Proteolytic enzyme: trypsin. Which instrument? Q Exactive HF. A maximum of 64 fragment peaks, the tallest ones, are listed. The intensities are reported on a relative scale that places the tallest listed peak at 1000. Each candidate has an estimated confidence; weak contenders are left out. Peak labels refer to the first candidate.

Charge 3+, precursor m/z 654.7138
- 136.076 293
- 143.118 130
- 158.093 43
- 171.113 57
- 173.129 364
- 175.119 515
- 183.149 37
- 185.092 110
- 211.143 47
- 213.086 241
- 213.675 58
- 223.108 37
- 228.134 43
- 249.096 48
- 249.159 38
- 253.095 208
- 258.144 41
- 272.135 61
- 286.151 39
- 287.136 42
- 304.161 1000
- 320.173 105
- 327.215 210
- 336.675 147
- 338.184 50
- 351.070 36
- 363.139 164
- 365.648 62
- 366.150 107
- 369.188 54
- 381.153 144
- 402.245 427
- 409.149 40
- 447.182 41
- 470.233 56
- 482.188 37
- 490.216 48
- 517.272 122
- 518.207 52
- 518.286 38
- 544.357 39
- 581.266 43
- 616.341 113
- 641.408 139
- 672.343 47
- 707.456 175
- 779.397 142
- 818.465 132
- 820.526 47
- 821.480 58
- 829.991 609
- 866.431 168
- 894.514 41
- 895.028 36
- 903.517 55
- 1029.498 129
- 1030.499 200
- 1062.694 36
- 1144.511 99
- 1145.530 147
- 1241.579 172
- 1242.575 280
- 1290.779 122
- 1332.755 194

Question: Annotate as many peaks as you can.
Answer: y1+ +R = 175.119, y2+ +E = 304.161, y5+ +RPD = 672.343, y5++ = 336.675, y14++ = 818.465, b2+ +GL = 171.113, b3+ +R = 327.215, b7+ = 707.456, b10+ +INK = 1062.694, b12+ +ID = 1290.779, b15++ +RPD = 829.991, b16++ +E = 894.514, y1-NH3+ = 158.093, y2-H2O+ = 286.151, y2-NH3+ = 287.136, b15-NH3++ = 821.480, a2+ = 143.118, internal PI-CO = 183.149, internal PD-CO = 185.092, internal PI = 211.143, internal PD = 213.086, internal IN = 228.134, internal DR = 272.135, internal DRP = 369.188

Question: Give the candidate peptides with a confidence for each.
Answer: GLRPIVAINKIDRPDER, 0.99
Probable co-eluting peptide: SLHDQHPDYSYVDLNR, 3+, precursor 653.64. Ions: b3+ = 338.184, y3+ = 402.245, y4+ = 517.272, b5+ = 581.266, y5+ = 616.341, y8+ = 1029.498, y10+ = 1241.579